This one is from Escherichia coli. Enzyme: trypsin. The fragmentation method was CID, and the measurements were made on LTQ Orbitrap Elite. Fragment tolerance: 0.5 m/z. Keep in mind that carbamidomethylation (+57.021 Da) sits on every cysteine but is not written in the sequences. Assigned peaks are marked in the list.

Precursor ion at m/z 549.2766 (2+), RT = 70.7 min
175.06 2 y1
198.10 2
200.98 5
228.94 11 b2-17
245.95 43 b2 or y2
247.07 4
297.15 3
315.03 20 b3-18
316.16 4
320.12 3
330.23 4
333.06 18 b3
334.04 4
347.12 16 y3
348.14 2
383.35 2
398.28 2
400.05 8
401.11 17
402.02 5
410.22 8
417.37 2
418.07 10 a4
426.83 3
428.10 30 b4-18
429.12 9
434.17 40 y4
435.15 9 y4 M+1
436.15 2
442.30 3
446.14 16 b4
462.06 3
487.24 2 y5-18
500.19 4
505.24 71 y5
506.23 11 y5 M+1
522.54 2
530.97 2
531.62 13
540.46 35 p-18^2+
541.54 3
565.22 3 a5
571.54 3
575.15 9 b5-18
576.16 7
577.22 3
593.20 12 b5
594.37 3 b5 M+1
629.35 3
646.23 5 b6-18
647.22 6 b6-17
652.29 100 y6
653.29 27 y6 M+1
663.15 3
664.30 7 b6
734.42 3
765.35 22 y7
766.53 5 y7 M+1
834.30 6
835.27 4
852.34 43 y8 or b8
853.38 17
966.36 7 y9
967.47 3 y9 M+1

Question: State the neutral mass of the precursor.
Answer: 1096.539 Da, calculated as (m/z − 1.00728) × 2.

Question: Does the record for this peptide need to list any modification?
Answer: No, nothing to report.

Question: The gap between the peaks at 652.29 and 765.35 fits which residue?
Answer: That is a gap of 113.06, so it matches leucine or isoleucine (L/I) (residue mass 113.08).

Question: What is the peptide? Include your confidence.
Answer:
1. MNSLFASTAR: 99%

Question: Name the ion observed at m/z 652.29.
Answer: m/z 652.29 is due to y6, that is, the last 6 residues (FASTAR), charge 1+.